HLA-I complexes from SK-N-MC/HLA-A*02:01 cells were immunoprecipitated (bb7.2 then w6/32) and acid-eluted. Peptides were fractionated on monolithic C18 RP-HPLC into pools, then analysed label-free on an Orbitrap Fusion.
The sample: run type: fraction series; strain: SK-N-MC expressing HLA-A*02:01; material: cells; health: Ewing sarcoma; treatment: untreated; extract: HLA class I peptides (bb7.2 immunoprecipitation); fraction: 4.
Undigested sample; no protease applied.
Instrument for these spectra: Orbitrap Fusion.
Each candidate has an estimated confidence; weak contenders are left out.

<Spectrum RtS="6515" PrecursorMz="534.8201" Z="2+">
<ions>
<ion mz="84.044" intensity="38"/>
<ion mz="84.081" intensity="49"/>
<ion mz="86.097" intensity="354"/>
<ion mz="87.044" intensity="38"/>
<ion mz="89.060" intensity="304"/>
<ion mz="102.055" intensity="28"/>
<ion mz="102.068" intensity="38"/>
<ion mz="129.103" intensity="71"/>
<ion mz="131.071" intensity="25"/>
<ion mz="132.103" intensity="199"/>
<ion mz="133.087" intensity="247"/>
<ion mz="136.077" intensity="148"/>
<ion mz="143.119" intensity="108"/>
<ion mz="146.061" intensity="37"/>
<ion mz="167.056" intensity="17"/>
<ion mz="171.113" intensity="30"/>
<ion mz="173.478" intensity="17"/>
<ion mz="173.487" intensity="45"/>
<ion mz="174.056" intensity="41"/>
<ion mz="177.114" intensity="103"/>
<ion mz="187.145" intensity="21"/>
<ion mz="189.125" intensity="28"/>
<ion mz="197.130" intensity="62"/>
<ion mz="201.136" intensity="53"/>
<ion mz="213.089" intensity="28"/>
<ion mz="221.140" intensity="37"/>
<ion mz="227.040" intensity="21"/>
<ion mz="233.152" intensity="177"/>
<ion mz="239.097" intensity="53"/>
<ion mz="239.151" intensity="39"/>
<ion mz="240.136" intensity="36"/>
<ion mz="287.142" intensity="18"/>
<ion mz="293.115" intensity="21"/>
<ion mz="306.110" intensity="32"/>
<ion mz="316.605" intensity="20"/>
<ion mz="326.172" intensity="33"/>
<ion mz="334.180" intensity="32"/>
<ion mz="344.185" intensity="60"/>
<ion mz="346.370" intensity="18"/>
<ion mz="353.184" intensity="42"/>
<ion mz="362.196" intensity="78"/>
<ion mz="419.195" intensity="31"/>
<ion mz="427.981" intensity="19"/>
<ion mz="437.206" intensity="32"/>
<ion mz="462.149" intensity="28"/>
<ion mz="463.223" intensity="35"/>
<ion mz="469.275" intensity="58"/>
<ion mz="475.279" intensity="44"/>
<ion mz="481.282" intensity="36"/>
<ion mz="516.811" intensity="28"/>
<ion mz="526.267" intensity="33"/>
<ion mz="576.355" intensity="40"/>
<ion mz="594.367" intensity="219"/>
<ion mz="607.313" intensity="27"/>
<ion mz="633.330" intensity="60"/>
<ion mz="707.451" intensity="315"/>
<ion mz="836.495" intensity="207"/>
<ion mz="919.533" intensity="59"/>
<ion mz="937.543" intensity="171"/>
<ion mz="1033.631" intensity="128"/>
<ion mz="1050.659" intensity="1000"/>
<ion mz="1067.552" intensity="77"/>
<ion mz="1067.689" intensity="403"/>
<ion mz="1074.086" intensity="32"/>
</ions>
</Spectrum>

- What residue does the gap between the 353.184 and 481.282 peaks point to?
  The interval measures 128.098 and matches lysine (K), residue mass 128.095.

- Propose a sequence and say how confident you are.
  [Gln->pyro-Glu]-QIQKIIETL
Estimated confidence: high, 99%
Alternatives: none

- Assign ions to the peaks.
  132.103 (y(1)) | 233.152 (y(2)) | 362.196 (y(3)) | 475.279 (y(4)) | 353.184 (b(3)) | 481.282 (b(4)) | 594.367 (b(5)) | 707.451 (b(6)) | 836.495 (b(7)) | 937.543 (b(8)) | 469.275 (b(8)++) | 344.185 (y(3)-H2O) | 576.355 (b(5)-H2O) | 919.533 (b(8)-H2O) | 84.044 (a(1)) | 197.130 (a(2)) | 84.081 (K-NH3 immonium) | 86.097 (L/I immonium) | 102.055 (E immonium)